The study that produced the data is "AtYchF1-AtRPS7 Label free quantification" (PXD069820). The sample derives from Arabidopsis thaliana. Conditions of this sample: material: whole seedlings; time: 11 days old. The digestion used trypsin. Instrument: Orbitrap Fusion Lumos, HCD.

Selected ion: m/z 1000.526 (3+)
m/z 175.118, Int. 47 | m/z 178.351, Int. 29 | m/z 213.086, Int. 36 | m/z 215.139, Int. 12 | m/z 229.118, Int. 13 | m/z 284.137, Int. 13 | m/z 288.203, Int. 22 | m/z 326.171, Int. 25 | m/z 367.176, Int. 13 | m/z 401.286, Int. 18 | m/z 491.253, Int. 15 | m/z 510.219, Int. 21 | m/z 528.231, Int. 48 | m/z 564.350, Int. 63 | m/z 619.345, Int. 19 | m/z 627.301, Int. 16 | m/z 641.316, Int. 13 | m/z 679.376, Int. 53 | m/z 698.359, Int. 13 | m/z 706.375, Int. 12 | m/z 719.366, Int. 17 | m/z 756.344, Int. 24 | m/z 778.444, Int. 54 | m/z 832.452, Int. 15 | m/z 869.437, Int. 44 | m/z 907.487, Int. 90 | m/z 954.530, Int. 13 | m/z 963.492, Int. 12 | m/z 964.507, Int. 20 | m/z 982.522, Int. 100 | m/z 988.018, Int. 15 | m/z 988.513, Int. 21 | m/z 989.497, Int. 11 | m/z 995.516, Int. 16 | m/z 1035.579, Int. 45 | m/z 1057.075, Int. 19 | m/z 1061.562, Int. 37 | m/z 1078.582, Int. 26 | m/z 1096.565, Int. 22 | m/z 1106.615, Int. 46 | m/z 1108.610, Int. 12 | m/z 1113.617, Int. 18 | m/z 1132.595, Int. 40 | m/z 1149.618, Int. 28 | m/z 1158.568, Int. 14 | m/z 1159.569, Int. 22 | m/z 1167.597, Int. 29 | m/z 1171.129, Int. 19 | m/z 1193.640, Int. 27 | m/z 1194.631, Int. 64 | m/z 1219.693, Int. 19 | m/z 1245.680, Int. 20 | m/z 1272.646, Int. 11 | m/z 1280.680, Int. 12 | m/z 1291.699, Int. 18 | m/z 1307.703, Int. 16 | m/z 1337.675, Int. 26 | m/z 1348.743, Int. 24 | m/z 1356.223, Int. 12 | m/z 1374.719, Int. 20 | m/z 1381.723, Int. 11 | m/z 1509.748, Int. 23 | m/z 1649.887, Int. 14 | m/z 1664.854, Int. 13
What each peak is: none
Shortlist: none found